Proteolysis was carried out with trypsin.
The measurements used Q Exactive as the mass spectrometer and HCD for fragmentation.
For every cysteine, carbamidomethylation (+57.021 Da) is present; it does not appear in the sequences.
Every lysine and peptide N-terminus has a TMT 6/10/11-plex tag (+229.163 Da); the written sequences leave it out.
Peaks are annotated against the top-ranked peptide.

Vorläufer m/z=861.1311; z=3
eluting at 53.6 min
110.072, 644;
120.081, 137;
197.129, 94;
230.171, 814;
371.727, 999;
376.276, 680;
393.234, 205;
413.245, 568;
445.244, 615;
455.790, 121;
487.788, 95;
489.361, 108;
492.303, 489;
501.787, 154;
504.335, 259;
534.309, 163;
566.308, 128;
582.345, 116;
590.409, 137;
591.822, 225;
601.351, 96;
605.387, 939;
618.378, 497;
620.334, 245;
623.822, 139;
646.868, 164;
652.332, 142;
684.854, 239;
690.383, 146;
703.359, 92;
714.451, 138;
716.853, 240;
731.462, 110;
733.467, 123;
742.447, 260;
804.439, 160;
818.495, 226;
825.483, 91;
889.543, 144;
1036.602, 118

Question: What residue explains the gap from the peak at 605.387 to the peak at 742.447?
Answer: The residue matching the gap of 137.060 is histidine (H), residue mass 137.059.

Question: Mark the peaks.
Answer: 376.276 y1 | 504.335 y2 | 618.378 y3 | 731.462 y4 | 818.495 y5 | 1036.602 y7 | 393.234 b1 | 492.303 b2 | 605.387 b3 | 742.447 b4 | 371.727 b4++ | 445.244 b5++ | 501.787 b6++ | 566.308 b7++ | 623.822 b8++ | 652.332 b9++ | 716.853 b10++ | 601.351 y3-NH3 | 825.483 b5-CH4SO | 714.451 a4 | 110.072 H immonium | 120.081 F immonium | 230.171 whole tag

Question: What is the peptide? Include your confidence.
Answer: YVLHM[Oxidation]IEDGEIFASINQK (almost certain)

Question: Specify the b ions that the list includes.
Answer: b1, b2, b3, b4, b5, b6, b7, b8, b9 and b10.

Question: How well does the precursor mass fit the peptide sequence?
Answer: The expected m/z is 861.1294, making the error +2.0 ppm.

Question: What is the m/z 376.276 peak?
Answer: The ion y1 gives the peak at m/z 376.276; it corresponds to the last residue (K), charge 1+.

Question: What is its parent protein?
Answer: COP9 signalosome complex subunit 3 (Cops3, O88543), residues 337 to 354.